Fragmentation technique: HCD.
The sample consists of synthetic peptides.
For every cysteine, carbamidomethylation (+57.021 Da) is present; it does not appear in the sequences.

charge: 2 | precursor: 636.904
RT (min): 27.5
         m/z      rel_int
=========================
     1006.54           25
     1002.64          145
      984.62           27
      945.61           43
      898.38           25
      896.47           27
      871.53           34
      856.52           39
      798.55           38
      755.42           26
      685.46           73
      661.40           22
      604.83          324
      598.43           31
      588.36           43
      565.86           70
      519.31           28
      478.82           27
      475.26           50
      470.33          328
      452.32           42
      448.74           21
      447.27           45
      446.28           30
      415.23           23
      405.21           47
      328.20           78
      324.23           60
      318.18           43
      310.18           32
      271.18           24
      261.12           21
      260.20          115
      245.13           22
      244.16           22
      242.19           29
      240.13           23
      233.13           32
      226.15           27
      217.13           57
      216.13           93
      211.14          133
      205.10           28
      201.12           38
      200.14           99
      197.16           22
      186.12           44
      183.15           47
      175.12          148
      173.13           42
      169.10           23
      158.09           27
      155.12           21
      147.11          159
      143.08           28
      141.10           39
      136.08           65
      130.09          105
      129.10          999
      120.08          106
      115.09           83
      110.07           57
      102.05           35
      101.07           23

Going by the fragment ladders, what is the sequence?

A neutral mass of 1271.793 Da follows from the precursor at m/z 636.904 with charge 2+.

For the y series, read from the C-terminus and start from water plus a proton (19.018):
y1 147.11: +128.09 = K
y2 260.20: +113.09 = L/I
y4 470.33: +210.13 = a gap that may be L/I + P (this step gives no order)
y5 598.43: +128.10 = K
y6 685.46: +87.03 = S
y7 798.55: +113.09 = L/I
y8 945.61: +147.06 = F
y9 1002.64: +57.03 = G
Beyond the last y ion, up to the whole peptide (MH+): 270.16 = a gap that may be N + R (this step gives no order)

b series read N-terminus first; origin at a proton (1.007):
b2 143.08: +142.07 = a mass that would fit A + A
b3 271.18: +128.10 = K
b4 328.20: +57.02 = G
b5 475.26: +147.06 = F
b6 588.36: +113.10 = L/I

Partial sequence: [gap 142.07]KGFLSK[gap 210.13]LK. Any L could be I.

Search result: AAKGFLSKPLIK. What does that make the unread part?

AA accounts for the 142.07 gap (calc. 142.074).
PL accounts for the 210.13 gap (calc. 210.137).
Its calculated mass is 1271.797 Da, and the precursor gives 1271.793.

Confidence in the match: 99%
Fragment matches: 129.10 -> y1-H2O; 470.33 -> y4; 147.11 -> y1; 1002.64 -> y9; 260.20 -> y2; 120.08 -> imm F; 130.09 -> y1-NH3; 115.09 -> a2; 328.20 -> b4; 685.46 -> y6; 565.86 -> y10^2; 324.23 -> int PLI; 475.26 -> b5; 405.21 -> int GFLS; 447.27 -> a5; 318.18 -> int GFL; 588.36 -> b6; 945.61 -> y8; 452.32 -> y4-H2O; 798.55 -> y7; 310.18 -> b4-H2O; 598.43 -> y5; 446.28 -> int KGFL; 242.19 -> y2-H2O; 143.08 -> b2; 984.62 -> y9-H2O; 271.18 -> b3